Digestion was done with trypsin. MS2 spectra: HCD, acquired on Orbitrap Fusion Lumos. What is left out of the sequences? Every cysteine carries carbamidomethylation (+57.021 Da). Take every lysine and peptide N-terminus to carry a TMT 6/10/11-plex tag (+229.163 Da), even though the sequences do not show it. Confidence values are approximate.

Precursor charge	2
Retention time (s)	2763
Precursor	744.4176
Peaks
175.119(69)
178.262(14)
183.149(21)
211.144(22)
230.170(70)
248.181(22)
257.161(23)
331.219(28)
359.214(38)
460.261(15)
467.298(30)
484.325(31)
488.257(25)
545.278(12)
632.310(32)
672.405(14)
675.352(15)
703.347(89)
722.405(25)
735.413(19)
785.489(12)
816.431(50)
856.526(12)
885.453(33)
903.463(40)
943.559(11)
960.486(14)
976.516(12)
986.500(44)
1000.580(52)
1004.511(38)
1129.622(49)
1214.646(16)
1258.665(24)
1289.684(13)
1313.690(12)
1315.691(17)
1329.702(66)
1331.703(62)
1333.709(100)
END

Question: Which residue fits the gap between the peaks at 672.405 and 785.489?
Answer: The gap equals 113.084 and corresponds to leucine or isoleucine (L/I), which has a residue mass of 113.084.

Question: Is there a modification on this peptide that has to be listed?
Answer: No modification to report.

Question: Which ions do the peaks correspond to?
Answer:
175.119	y1
484.325	y4
672.405	y6
785.489	y7
856.526	y8
943.559	y9
1000.580	y10
1129.622	y11
359.214	b1
488.257	b2
545.278	b3
632.310	b4
703.347	b5
816.431	b6
903.463	b7
1004.511	b8
1214.646	b10
257.161	y2-NH3
467.298	y4-NH3
885.453	b7-H2O
986.500	b8-H2O
331.219	a1
460.261	a2
675.352	a5
976.516	a8
735.413	p-H2O^2
183.149	internal PI-CO
211.144	internal PI
230.170	tag ion

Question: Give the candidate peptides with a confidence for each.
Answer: EEGSALSTPIVR
Confidence in the match: 99%

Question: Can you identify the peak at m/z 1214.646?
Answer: Ion: b10. m/z: 1214.646. Corresponds to the first 10 residues (EEGSALSTPI), charge 1+.

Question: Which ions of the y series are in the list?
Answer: y1, y4, y6, y7, y8, y9, y10 and y11.

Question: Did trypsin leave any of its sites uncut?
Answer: No missed cleavages.